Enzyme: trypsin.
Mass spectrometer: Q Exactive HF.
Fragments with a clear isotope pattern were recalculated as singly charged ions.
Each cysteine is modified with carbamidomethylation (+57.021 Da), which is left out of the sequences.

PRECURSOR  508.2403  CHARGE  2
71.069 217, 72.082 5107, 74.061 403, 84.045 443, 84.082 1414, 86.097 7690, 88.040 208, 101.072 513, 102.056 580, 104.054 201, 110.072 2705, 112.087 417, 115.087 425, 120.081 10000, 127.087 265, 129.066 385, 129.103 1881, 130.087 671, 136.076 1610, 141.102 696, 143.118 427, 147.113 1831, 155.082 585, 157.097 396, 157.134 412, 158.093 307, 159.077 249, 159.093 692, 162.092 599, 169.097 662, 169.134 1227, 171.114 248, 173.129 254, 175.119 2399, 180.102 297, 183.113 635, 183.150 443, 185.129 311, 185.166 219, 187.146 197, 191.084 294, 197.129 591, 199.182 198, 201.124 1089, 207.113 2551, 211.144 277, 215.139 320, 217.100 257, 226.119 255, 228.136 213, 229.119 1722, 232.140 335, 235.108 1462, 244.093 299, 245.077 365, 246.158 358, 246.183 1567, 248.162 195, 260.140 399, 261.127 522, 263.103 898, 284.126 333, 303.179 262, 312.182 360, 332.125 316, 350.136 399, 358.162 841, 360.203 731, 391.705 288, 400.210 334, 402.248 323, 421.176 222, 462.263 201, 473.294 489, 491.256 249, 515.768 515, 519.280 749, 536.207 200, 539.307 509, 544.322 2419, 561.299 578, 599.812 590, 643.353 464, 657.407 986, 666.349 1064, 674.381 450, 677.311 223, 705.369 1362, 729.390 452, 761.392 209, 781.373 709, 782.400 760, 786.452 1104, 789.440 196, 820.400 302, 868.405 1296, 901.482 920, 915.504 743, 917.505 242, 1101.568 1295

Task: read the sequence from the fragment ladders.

The precursor ion at m/z 508.2403 carries charge 2+, so its neutral mass is 1014.466 Da.

y ions: C-terminus first, starting mass water plus a proton (19.018):
y1 147.113: +128.095 = K
y2 246.183: +99.070 = V
y4 462.263: +216.080 = possibly D + T, or E + S (order not shown)
y5 519.280: +57.017 = G
y6 666.349: +147.069 = F
y7 781.373: +115.024 = D
y8 868.405: +87.032 = S
Step from the final y ion to the whole peptide (MH+): 147.07 = F

Beginning at a proton (1.007), read the b ions from the N-terminus:
b2 235.108: +234.101 = possibly A + Y, or F + S, or H + P (order not shown)
b3 350.136: +115.028 = D

The steps fix FSDFG[216.080 Da]VK, where a mass stands for residues that they leave open.

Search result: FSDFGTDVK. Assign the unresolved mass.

Gap 216.080 -> TD (216.075)
The whole peptide comes to 1014.466 Da, against 1014.466 measured.

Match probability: 0.99
Identified fragments: imm V at 72.082, imm T at 74.061, imm K-NH3 at 84.082, imm D at 88.040, imm F at 120.081, y1-H2O at 129.103, y1-NH3 at 130.087, y1 at 147.113, a2 at 207.113, b2-H2O at 217.100, b2 at 235.108, y2 at 246.183, y5^2+ at 260.140, b3-H2O at 332.125, b3 at 350.136, internal DFGT at 421.176, y4 at 462.263, y5 at 519.280, b5-H2O at 536.207, y6 at 666.349, y7 at 781.373, y8 at 868.405